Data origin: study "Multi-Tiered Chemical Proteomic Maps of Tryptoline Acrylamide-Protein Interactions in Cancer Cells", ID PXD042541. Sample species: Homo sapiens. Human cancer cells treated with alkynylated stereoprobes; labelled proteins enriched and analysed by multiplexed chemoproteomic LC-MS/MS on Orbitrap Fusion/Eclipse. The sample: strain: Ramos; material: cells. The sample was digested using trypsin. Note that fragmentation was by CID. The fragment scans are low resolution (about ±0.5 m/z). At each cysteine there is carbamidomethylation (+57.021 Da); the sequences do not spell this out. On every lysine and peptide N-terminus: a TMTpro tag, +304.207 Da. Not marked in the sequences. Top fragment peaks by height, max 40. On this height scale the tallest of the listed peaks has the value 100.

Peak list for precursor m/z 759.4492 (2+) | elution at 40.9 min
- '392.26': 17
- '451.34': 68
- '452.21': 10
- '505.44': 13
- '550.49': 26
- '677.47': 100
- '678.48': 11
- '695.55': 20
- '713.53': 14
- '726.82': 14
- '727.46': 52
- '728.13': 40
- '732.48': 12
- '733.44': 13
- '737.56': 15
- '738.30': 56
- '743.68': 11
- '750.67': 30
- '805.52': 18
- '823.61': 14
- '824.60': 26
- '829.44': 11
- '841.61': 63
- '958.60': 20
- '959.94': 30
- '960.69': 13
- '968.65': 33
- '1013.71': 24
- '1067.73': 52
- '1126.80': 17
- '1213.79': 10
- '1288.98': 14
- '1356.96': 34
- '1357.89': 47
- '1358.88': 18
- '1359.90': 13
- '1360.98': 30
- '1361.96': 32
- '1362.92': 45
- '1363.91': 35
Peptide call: SLGDQYVK
P(correct): 0.99
Mods: only the fixed ones
Intensity explained: 49%
Bonds covered: 6 of 7
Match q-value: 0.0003
From protein: Succinate dehydrogenase assembly factor 3, mitochondrial (SDHAF3, Q9NRP4)
Neutral mass: 1516.884 Da
Residues whose order the peaks leave open: G3-D4
Explained peaks:
392.26 → b1
451.34 → y1
452.21 → y1 iso1
505.44 → b2
550.49 → y2
677.47 → b4
678.48 → b4 iso1
695.55 → y3-H2O
713.53 → y3
750.67 → parent-H2O²⁺
805.52 → b5
823.61 → y4-H2O
824.60 → y4-NH3
841.61 → y4
968.65 → b6
1013.71 → y6
1067.73 → b7
1126.80 → y7